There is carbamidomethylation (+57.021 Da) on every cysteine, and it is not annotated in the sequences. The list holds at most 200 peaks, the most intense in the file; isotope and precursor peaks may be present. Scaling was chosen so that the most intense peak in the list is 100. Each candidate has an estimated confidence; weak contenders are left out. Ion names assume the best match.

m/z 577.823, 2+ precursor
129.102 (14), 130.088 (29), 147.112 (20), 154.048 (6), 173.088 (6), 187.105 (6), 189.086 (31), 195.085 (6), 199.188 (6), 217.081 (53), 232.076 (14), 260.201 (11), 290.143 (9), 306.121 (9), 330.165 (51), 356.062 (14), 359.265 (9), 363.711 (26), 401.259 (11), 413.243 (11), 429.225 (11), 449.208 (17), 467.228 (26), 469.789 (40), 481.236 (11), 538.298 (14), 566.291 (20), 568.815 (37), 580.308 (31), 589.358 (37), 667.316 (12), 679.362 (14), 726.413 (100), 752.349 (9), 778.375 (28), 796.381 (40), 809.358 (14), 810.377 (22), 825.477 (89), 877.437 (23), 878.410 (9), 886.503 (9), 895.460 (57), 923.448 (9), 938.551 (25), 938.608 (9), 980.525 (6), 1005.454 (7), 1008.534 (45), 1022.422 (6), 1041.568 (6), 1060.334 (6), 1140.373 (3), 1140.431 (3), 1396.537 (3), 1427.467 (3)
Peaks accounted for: y1 (147.11), y2 (260.20), y3 (359.27), y5 (589.36), y6 (726.41), y6^2 (363.71), y7 (825.48), y7^2 (413.24), y8 (938.55), y8^2 (469.79), b2 (217.08), b3 (330.17), b4 (429.23), b5 (566.29), b7 (796.38), b8 (895.46), b9 (1008.53), y1-H2O (129.10), y1-NH3 (130.09), b7-H2O (778.38), b8-H2O (877.44), a2 (189.09), a5 (538.30), precursor-H2O^2 (568.82)
Proposed sequence: SELVHTEVIK
ID confidence: confident, 99%
Calculated mass: 1153.6343 Da | Explained intensity: 72% | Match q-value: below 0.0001

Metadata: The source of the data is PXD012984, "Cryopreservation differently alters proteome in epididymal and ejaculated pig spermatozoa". Sample source (organism): Sus scrofa domesticus. Sample conditions: material: spermatozoa. The peptides result from digestion with trypsin. Note that the instrument was TripleTOF 5600.